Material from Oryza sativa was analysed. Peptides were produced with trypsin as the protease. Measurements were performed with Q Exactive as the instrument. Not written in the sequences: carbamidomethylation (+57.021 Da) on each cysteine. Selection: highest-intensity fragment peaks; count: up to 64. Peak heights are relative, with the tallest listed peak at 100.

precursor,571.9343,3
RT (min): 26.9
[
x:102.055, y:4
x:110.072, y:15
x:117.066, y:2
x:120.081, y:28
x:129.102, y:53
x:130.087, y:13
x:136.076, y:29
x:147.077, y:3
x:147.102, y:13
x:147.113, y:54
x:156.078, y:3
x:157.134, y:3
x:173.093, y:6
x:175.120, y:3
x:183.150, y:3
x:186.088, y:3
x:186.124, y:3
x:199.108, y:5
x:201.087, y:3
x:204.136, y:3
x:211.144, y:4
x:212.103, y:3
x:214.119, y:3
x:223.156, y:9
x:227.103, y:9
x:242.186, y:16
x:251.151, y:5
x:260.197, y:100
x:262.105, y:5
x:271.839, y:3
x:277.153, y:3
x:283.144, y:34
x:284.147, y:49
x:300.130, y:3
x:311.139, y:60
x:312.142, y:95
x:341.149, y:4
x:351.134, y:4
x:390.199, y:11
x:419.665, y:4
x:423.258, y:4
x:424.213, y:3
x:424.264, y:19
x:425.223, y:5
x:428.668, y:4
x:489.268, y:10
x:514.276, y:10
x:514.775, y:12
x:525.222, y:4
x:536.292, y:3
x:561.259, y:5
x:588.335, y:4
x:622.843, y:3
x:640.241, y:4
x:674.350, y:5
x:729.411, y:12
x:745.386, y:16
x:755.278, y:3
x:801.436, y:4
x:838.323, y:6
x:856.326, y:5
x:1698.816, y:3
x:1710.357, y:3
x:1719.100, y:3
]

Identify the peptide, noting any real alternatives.
HIGGCDDTLALNNEGK [very high, 99%]

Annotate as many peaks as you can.
immonium E at 102.055, immonium H at 110.072, y1-H2O at 129.102, y1-NH3 at 130.087, y1 at 147.113, y2-H2O at 186.124, y2 at 204.136, a2 at 223.156, b2 at 251.151, b8-H2O(2+) at 419.665, b8(2+) at 428.668, b5 at 525.222, y5 at 561.259, b6 at 640.241, y6 at 674.350, y7 at 745.386, b7 at 755.278, b8-H2O at 838.323, b8 at 856.326

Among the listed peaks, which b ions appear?
b2, b5, b6, b7 and b8.

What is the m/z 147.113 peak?
The ion at m/z 147.113 is y1, corresponding to the last residue (K), charge 1+.